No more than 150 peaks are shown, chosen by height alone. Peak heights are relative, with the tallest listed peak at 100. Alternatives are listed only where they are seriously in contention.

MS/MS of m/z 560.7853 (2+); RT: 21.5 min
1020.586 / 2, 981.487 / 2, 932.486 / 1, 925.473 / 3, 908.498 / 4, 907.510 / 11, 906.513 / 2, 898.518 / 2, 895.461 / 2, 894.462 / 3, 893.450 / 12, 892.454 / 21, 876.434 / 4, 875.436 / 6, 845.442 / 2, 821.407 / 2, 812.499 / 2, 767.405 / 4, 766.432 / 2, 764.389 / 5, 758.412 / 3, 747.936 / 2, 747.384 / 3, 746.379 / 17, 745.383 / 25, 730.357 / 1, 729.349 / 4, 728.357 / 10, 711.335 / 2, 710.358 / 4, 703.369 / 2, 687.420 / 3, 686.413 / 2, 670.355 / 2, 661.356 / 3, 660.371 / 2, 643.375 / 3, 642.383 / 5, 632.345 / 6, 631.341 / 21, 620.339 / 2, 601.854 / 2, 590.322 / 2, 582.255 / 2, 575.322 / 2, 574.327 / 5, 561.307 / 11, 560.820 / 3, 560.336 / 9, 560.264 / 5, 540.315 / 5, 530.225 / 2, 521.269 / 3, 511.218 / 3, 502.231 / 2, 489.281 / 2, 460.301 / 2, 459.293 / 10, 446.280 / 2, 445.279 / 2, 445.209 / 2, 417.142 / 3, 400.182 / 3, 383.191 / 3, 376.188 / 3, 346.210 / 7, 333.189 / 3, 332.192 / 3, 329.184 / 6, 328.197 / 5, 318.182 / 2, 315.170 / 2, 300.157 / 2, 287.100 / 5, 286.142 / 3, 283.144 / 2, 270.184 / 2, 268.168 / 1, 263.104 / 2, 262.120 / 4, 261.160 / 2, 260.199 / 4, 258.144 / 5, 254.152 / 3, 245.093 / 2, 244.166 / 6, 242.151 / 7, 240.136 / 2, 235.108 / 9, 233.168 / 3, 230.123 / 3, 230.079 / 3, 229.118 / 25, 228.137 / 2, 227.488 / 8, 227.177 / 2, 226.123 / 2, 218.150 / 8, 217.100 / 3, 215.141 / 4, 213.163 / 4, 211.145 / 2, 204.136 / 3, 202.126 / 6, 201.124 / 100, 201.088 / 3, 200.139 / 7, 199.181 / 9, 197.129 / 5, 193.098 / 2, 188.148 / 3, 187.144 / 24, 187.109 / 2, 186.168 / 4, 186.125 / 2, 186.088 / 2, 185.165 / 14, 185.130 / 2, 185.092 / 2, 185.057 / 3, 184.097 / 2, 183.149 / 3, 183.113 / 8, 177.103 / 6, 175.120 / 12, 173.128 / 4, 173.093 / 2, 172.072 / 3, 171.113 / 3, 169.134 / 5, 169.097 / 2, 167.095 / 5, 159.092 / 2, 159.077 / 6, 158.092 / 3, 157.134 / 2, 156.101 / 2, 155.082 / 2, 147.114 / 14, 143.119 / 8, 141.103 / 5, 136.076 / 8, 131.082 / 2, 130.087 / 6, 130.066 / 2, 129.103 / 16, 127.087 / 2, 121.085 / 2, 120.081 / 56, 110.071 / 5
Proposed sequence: DLFNGDLQAK
How sure: confident
Could also be: nothing close
Chemical formula: C49H77N13O17
Calculated monoisotopic mass: 1119.5560 Da
Matched intensity: 48%
Bonds covered: 8 of 9
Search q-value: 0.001
Precursor neutral mass: 1119.556 Da
Interpreted peaks: immonium F at 120.08, immonium F iso1 at 121.09, y1-H2O at 129.10, y1-NH3 at 130.09, y1 at 147.11, int NG at 172.07, y2-H2O at 200.14, a2 at 201.12, a2 iso1 at 202.13, y2 at 218.15, b2 at 229.12, b2 iso1 at 230.12, int LQ at 242.15, int LF at 261.16, int FN at 262.12, int GDL at 286.14, int NGD at 287.10, y3-H2O at 328.20, y3-NH3 at 329.18, y3 at 346.21, b3 at 376.19, int NGDL at 400.18, y4 at 459.29, b5-NH3 at 530.23, y5 at 574.33, y6 at 631.34, y6 iso1 at 632.35, y7-NH3 at 728.36, y7 at 745.38, y8 at 892.45, y8 iso1 at 893.45, y8 iso2 at 894.46, y8 iso3 at 895.46

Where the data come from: The digesting enzyme was trypsin. These are HCD spectra acquired on Q Exactive HF.